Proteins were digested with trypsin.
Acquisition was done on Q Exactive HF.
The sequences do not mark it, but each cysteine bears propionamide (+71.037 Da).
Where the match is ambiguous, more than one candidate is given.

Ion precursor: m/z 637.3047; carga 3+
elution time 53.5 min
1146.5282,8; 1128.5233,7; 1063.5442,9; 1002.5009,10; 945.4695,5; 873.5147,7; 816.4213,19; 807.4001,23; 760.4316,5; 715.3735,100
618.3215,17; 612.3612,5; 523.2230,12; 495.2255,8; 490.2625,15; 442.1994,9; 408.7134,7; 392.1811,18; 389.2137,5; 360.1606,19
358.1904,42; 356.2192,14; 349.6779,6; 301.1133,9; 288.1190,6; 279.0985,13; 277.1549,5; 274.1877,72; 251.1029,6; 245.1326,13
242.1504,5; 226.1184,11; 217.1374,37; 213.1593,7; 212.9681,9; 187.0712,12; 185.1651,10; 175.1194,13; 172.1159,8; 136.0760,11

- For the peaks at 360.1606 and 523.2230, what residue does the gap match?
  Here the gap is 163.0624, a match for tyrosine (Y) with its residue mass of 163.0633.

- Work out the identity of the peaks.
    175.12 y1
  274.19 y2
  389.21 y3
  490.26 y4
  618.32 y5
  715.37 y6
  358.19 y6²⁺
  816.42 y7
  408.71 y7²⁺
  945.47 y8
  245.13 b2
  360.16 b3
  523.22 b4
  349.68 y6-NH3²⁺
  1128.52 y11-H2O
  217.14 a2
  495.23 a4
  187.07 GE internal
  226.12 PQ internal
  242.15 LQ internal
  251.10 DY-CO internal
  277.15 YL internal
  279.10 DY internal
  288.12 GET internal
  392.18 LDY internal
  136.08 imm(Y)

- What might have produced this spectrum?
  * MLDYLQGSGETPQTDVR, probability 99%

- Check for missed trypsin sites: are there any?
  No missed cleavages.